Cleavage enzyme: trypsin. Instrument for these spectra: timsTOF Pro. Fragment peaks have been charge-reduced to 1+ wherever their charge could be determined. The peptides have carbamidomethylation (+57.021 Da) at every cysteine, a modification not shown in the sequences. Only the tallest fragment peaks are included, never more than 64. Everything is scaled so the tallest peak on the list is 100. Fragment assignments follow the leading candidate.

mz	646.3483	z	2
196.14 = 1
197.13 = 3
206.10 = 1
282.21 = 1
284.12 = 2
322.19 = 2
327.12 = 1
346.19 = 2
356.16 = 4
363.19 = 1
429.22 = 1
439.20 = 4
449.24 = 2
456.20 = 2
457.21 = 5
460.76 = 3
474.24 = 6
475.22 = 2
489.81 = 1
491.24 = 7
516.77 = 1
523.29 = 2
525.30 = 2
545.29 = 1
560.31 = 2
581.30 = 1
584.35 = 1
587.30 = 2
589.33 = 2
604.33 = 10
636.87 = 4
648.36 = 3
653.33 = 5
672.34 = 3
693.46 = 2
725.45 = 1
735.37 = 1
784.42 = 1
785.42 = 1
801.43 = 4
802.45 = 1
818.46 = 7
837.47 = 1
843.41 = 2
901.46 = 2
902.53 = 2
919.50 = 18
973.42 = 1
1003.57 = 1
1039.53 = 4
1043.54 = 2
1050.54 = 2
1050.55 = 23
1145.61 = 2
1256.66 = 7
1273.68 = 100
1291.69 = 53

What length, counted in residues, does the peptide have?
Number of residues: 10.

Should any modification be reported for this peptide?
Yes, namely hydroxyisobutyrylation on K5.

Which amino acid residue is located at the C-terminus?
Lysine (K)

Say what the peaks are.
y3 +ESK at 363.19, y4 +Q at 491.24, y5 +L at 604.33, y6 +K(hib) at 818.46, y7 +T at 919.50, y8 +M at 1050.55, b4 at 474.24, y5-17 at 587.30, y6-17 at 801.43, y8-18(2+) at 516.77, y9-18 at 1145.61, b3-17 at 356.16, b4-17 at 457.21, b6-17 at 784.42, precursor at 1291.69, internal-LMTK(hib) at 560.31, b6-17 13C at 785.42

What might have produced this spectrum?
QLMTK(hib)LQESK
Chance of being right: 0.90